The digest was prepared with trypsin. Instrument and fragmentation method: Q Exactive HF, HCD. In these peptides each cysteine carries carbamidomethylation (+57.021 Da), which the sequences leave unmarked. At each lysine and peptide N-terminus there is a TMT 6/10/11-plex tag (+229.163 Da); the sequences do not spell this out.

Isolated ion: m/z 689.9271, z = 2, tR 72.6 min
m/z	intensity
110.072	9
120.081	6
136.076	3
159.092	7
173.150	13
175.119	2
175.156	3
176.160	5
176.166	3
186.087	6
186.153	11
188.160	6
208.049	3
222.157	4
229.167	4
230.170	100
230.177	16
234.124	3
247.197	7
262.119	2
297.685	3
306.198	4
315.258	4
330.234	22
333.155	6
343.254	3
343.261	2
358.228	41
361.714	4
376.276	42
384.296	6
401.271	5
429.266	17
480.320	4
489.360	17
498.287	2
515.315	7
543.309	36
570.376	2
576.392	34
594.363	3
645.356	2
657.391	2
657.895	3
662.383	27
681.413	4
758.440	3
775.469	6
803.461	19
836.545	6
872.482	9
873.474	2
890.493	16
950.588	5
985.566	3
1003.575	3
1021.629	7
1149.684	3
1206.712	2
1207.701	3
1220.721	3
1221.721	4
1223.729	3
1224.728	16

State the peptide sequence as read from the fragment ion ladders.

Taking the precursor at m/z 689.9271 with its charge of 2+, we get a neutral mass of 1377.840 Da.

y ions: C-terminus first, starting mass water plus a proton (19.018):
y1 376.276: +357.258 = K(+229.16)
y2 489.360: +113.084 = L/I
y3 576.392: +87.032 = S
y5 836.545: +260.153 = possibly F + L/I (order not shown)
y6 950.588: +114.043 = N
y7 1021.629: +71.041 = A
Difference between MH+ and the last y ion: 357.22 = Q with the terminal +229.16

The b series is read from the N-terminus and starts from a proton (1.007):
b1 358.228: +357.221 = Q with the terminal +229.16
b2 429.266: +71.038 = A
b3 543.309: +114.043 = N
b5 803.461: +260.152 = possibly F + L/I (order not shown)
b6 890.493: +87.032 = S
b7 1003.575: +113.082 = L/I
How far from the last b ion to MH+ minus water? 357.26 = K(+229.16)

The steps fix QAN[260.152 Da]SLK, where a mass stands for residues that they leave open. Read L as L or I.

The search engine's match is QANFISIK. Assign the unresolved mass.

FI weighs 260.152, for the gap of 260.152.
Peptide mass: 1377.839 Da (calculated).

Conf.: 0.99
Ion assignments: 230.170 intact tag, 376.276 y1, 358.228 b1, 543.309 b3, 576.392 y3, 330.234 a1, 803.461 b5, 489.360 y2, 429.266 b2, 890.493 b6, 872.482 b6-H2O, 1021.629 y7, 515.315 a3, 775.469 a5, 333.155 internal ANF, 120.081 imm. F, 186.087 internal AN, 836.545 y5, 401.271 a2, 950.588 y6, 681.413 parent-NH3²⁺, 985.566 b7-H2O, 1003.575 b7, 234.124 internal NF-CO, 262.119 internal NF, 873.474 b6-NH3